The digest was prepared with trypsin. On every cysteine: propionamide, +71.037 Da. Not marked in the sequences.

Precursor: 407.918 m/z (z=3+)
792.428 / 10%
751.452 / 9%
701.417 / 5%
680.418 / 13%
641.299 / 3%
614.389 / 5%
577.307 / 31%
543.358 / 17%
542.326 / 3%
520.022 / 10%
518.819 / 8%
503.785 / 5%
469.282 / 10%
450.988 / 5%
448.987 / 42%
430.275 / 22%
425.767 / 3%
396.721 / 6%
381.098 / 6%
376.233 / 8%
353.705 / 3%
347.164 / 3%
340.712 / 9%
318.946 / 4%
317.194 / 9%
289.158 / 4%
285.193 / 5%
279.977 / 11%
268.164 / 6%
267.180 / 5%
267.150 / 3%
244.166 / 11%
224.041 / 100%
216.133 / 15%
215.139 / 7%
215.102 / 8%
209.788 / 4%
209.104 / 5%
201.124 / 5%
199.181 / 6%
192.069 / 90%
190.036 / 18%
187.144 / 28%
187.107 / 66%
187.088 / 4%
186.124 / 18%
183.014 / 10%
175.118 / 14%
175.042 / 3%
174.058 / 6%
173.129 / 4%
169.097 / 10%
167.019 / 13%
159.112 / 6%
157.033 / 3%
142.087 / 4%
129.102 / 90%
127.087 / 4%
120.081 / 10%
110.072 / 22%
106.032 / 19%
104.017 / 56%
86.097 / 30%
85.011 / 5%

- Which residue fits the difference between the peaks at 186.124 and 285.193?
  Delta = 99.069; match: valine (V) (residue mass 99.068).

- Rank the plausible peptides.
  GKVSVAHLLAAR
Conf.: 99%

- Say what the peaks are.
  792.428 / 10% ?
751.452 / 9% y7
701.417 / 5% ?
680.418 / 13% y6
641.299 / 3% ?
614.389 / 5% ?
577.307 / 31% ?
543.358 / 17% y5
542.326 / 3% b6
520.022 / 10% ?
518.819 / 8% y10²⁺
503.785 / 5% ?
469.282 / 10% y9²⁺
450.988 / 5% ?
448.987 / 42% ?
430.275 / 22% y4
425.767 / 3% y8²⁺
396.721 / 6% ?
381.098 / 6% ?
376.233 / 8% y7²⁺
353.705 / 3% ?
347.164 / 3% ?
340.712 / 9% y6²⁺
318.946 / 4% ?
317.194 / 9% y3
289.158 / 4% ?
285.193 / 5% b3
279.977 / 11% ?
268.164 / 6% b3-NH3
267.180 / 5% b3-H2O
267.150 / 3% ?
244.166 / 11% ?
224.041 / 100% ?
216.133 / 15% ?
215.139 / 7% ?
215.102 / 8% ?
209.788 / 4% ?
209.104 / 5% ?
201.124 / 5% ?
199.181 / 6% ?
192.069 / 90% ?
190.036 / 18% ?
187.144 / 28% ?
187.107 / 66% ?
187.088 / 4% ?
186.124 / 18% b2
183.014 / 10% ?
175.118 / 14% y1
175.042 / 3% ?
174.058 / 6% ?
173.129 / 4% ?
169.097 / 10% b2-NH3
167.019 / 13% ?
159.112 / 6% ?
157.033 / 3% ?
142.087 / 4% ?
129.102 / 90% ?
127.087 / 4% ?
120.081 / 10% ?
110.072 / 22% Imm-H
106.032 / 19% ?
104.017 / 56% ?
86.097 / 30% Imm-L/I
85.011 / 5% ?